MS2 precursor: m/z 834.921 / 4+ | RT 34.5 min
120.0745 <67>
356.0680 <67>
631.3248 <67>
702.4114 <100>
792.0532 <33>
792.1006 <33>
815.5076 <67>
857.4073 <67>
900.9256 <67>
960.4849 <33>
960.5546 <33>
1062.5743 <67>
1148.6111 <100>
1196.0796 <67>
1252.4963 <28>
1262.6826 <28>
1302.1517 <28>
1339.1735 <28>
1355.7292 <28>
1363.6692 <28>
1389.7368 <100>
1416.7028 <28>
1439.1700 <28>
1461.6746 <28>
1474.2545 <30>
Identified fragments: y7 = 702.4114 | y8 +I = 815.5076 | y11 +SDM = 1148.6111 | y13 +QL = 1389.7368 | b14 2+ = 857.4073 | b15 2+ +S = 900.9256 | b20 2+ = 1196.0796
Best match: LC(+57.02)EEVRPHVITYTDSFQLSDMIINSAIGK
Confidence: 0.90
Bonds covered: 7 of 28; Observed mass: 3335.655 Da

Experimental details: Conditions of this sample: organism: Schwanniomyces etchellsii; strain: CECT 11406; material: yeast cells. The sample was digested using trypsin. The experiment used TripleTOF 6600+ as its mass spectrometer.